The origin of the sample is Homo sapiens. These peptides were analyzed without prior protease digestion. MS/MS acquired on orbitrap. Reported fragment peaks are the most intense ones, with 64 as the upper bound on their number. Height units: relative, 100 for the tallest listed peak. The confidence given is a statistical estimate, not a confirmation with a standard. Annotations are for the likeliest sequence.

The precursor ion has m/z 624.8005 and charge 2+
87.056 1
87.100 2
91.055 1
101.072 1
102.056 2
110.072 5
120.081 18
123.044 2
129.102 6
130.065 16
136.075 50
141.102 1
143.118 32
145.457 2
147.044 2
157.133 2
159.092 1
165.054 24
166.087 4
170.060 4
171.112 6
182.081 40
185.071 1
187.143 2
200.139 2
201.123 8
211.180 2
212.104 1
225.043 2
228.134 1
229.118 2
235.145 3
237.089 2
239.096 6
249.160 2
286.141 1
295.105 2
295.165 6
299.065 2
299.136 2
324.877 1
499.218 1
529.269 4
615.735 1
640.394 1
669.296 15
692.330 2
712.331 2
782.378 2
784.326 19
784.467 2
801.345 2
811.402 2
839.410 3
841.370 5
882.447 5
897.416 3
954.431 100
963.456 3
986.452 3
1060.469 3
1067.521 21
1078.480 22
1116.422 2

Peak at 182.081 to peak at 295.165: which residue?
Difference 113.084, in line with leucine or isoleucine (L/I) (residue mass 113.084).

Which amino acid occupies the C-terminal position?
The residue is tyrosine (Y).

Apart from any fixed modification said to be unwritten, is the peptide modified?
The answer is no.

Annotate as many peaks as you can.
182.08: y1+ +Y, 295.17: y2+ +L, 963.46: y7+, 1078.48: y8+ +D, 171.11: b2+ +GI, 286.14: b3+ +D, 529.27: b5+ +SR, 692.33: b6+ +Y, 839.41: b7+ +F, 954.43: b8+ +D, 1067.52: b9+ +L, 1060.47: y8-H2O+, 143.12: a2+, 201.12: ID-CO internal, 229.12: ID internal, 120.08: imm(F), 136.08: imm(Y)

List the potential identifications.
  GIDSRYFDLY | very high

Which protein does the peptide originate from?
C-myc promoter-binding protein (DENND4A, Q7Z401), residues 469 to 478.

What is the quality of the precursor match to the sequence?
The calculated m/z is 624.7984, so the error is +3.4 ppm.

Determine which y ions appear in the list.
y1, y2, y7 and y8.